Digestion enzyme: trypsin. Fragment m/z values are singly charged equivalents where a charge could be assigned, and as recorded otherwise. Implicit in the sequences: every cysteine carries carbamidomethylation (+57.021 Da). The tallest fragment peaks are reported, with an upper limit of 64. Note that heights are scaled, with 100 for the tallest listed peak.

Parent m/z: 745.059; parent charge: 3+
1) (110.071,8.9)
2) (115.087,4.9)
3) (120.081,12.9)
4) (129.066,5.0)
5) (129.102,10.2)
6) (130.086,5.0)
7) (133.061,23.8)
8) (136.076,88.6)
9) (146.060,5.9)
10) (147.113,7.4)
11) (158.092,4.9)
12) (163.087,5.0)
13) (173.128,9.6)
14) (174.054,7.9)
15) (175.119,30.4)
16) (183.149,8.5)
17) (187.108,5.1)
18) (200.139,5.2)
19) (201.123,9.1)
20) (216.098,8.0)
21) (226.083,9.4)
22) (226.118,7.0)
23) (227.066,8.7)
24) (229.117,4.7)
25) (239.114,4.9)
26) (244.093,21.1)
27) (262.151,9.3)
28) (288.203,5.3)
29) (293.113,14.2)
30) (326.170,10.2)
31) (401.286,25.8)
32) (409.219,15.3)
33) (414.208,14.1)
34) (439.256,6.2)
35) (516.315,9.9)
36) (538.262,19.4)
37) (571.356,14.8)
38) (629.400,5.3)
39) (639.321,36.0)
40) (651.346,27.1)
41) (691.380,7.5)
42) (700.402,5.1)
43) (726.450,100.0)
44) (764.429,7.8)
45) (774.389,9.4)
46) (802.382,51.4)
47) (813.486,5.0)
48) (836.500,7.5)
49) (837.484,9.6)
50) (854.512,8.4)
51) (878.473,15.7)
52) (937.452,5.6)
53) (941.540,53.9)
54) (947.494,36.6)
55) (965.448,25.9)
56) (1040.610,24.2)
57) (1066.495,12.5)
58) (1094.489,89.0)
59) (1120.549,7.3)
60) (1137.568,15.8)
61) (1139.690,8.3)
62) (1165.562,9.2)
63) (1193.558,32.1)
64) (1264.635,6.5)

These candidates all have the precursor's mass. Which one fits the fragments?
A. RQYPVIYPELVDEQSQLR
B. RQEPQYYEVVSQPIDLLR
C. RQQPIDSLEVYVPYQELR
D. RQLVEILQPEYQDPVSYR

Candidate B. Ion types: b and y; matched: 2 for A, 15 for B, 2 for C and 1 for D.

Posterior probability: 0.99
Assignments:
y6	726.450
b8	1094.489
imm Y	136.076
y8	941.540
b6	802.382
b5	639.321
b9	1193.558
y1	175.119
b7	965.448
y3	401.286
y9	1040.610
int. YE	293.113
b3	414.208
a8	1066.495
int. PID	326.170
y4	516.315
y7-NH3	837.484
a6	774.389
a9	1165.562
int. EV-CO	201.123
y7	854.512
int. SQ	216.098
y7-H2O	836.500
int. PQ	226.118
int. PIDL	439.256
a7	937.452
y5	629.400
y2	288.203
int. VS	187.108
y1-NH3	158.092
int. EV	229.117